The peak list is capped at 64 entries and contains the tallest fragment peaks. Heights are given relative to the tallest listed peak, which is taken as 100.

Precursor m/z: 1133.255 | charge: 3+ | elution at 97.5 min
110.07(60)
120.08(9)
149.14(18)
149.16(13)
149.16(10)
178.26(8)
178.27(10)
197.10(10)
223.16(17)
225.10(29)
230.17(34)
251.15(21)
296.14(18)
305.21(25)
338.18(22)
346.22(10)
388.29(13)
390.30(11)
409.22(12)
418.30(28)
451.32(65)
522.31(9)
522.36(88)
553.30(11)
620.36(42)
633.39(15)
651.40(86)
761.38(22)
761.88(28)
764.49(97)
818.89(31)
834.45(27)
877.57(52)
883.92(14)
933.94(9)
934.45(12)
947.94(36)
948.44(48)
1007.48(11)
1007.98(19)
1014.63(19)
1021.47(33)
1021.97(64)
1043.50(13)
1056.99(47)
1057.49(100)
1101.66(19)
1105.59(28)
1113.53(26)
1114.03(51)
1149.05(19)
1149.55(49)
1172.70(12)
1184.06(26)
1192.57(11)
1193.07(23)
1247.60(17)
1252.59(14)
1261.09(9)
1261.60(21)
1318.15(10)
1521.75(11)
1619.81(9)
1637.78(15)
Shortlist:
  (tmtpro)-LSDVDRDGMLDDEEFALASHLIEAK(tmtpro) (99%)
Molecular formula: C135[13C]14H239N33[15N]4O50S | Theoretical neutral mass: 3396.7368 Da | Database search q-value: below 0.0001 | Source protein: EH domain-containing protein 2 (Ehd2, Q8BH64) | Protein positions: 492-516 | Species: Mus musculus | Measured neutral mass: 3396.743 Da
Peaks accounted for: 451.32 [y1], 522.36 [y2], 651.40 [y3], 764.49 [y4], 877.57 [y5], 1014.63 [y6], 1101.66 [y7], 1172.70 [y8], 418.30 [b1], 620.36 [b3], 834.45 [b5], 1105.59 [b7], 553.30 [b7 2+], 1521.75 [b11], 761.38 [b11 2+], 818.89 [b12 2+], 947.94 [b14 2+], 1021.47 [b15 2+], 1056.99 [b16 2+], 1113.53 [b17 2+], 1149.05 [b18 2+], 1192.57 [b19 2+], 1261.09 [b20 2+], 633.39 [y3-H2O], 1184.06 [b19-NH3 2+], 1252.59 [b20-NH3 2+], 390.30 [a1], 197.10 [internal SH-CO], 223.16 [internal HL-CO], 225.10 [internal SH], 251.15 [internal HL], 296.14 [internal ASH], 338.18 [internal SHL], 409.22 [internal LASH], 110.07 [imm H], 120.08 [imm F], 305.21 [cleaved tag], 761.88 [b11 2+ iso1], 948.44 [b14 2+ iso1], 1021.97 [b15 2+ iso1], 1057.49 [b16 2+ iso1], 1114.03 [b17 2+ iso1], 1149.55 [b18 2+ iso1], 1193.07 [b19 2+ iso1], 1261.60 [b20 2+ iso1]

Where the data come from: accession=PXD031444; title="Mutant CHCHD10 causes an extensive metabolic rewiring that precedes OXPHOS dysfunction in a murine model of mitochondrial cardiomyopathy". The specimen is from Mus musculus. The sample: material: heart. The enzyme used for digestion was trypsin. Fragmentation: HCD; instrument: Orbitrap Fusion Lumos.